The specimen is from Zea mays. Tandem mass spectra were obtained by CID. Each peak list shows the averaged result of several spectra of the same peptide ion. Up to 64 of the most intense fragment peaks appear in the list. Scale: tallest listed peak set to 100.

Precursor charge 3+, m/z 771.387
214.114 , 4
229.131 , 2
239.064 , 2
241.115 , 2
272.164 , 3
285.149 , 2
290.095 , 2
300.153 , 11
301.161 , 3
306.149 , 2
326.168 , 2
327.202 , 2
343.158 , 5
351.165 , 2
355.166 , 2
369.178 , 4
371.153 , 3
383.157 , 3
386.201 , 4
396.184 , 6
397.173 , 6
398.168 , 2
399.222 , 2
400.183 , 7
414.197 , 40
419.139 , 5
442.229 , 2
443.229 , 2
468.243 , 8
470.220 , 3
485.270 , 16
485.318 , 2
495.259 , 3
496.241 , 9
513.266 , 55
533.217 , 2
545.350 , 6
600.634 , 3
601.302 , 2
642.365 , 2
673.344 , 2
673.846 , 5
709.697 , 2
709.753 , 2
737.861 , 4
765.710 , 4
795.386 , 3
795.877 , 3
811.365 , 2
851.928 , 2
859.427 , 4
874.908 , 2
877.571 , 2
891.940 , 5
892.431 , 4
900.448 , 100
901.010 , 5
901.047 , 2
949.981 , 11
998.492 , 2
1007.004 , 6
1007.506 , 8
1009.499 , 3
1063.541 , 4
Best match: ADLNVPLDENQNITDDTRIR
Confidence: 99%
Other contenders: none in contention
Modifications: none; Chemical formula: C95H158N30O37; Calculated monoisotopic mass: 2311.1404 Da; Share of listed intensity explained: 79%; Bond coverage: 9 of 19; Order not fixed by the main ion series: A1-D2, N10-D16, T17-R20
Assigned peaks:
- 900.45: y15++
- 513.27: b5+
- 414.20: b4+
- 485.27: a5+
- 949.98: y16++
- 300.15: b3+
- 496.24: b5-NH3+
- 1007.51: y17++ M+1
- 396.18: b4-H2O+
- 397.17: b4-NH3+
- 545.35: y4+
- 1007.00: y17++
- 891.94: y15-NH3++
- 343.16: int. DLN
- 859.43: y7-NH3+
- 737.86: y12++
- 765.71: precursor-NH3+++
- 892.43: y15-NH3++ M+1
- 1063.54: y18++
- 386.20: a4+
- 214.11: int. NV
- 795.39: y13++
- 272.16: a3+
- 795.88: y13++ M+1
- 301.16: b3+ M+1
- 326.17: int. PLD
- 642.37: y5-H2O+
- 327.20: int. LNV
- 851.93: y14++
- 442.23: int. DLNV
- 673.34: y11++
- 998.49: y17-NH3++